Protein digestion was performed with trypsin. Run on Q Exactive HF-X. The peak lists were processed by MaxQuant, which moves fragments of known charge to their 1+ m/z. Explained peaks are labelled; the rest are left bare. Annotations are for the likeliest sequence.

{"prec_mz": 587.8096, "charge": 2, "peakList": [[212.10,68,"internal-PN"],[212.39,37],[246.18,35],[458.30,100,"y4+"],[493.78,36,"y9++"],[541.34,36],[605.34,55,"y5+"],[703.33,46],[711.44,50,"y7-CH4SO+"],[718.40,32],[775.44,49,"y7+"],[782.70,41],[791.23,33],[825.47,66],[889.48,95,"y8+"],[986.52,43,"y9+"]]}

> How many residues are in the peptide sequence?
It has 11 residues.

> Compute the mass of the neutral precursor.
1173.605 Da. Working: subtract the proton mass 1.00728 from the m/z, then multiply by 2.

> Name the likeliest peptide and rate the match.
1) TSPNGIM[Oxidation]PTLK, 99%

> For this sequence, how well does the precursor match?
With a calculated m/z of 587.8105, the error comes to -1.5 ppm.

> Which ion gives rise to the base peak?
The m/z 458.30 peak is y4+, meaning the last 4 residues (PTLK), charge 1+.

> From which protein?
Glucosylglycerol-phosphate synthase (ggpS, O65979, Picosynechococcus sp.), residues 29 to 39.